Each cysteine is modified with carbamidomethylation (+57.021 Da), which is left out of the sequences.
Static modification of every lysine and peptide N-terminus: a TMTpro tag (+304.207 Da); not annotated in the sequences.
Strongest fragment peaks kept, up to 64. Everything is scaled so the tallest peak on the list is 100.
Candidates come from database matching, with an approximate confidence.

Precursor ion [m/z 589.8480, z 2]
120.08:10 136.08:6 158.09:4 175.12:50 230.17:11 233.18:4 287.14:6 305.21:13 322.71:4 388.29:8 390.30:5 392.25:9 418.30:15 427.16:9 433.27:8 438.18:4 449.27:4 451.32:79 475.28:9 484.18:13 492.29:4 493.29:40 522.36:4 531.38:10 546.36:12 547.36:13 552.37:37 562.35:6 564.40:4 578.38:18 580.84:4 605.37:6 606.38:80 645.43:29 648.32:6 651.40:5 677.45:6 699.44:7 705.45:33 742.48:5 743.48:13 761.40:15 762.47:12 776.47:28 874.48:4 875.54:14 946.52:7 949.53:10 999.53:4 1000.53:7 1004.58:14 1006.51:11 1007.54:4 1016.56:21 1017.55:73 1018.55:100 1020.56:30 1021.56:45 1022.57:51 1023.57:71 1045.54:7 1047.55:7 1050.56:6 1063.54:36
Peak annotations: {"158.09": "y1-NH3", "175.12": "y1", "287.14": "y2-NH3", "305.21": "intact tag", "390.30": "a1", "418.30": "b1", "531.38": "b2", "580.84": "p-H2O^2", "645.43": "b3", "648.32": "y5", "761.40": "y6", "776.47": "b4", "875.54": "b5", "1004.58": "b6"}
Likeliest peptide: LINMVER
Posterior probability: 0.99
Mods: only the fixed ones; Molecular formula: C45[13C]7H92N12[15N]2O14S; Calculated monoisotopic mass: 1177.6814 Da; Explained intensity: 18%; Bond coverage: 6 of 6; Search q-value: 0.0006; Protein: Ubiquitin carboxyl-terminal hydrolase 5 (Usp5, P56399); Protein positions: 443-449

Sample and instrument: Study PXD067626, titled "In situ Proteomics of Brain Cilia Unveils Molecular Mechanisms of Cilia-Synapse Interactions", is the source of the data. Sampled organism(s): Mus musculus. Experimental condition: extract: streptavidin-enriched biotinylated proteins; fraction: fraction 7. The protein sample was treated with trypsin for digestion. Fragmentation used: HCD.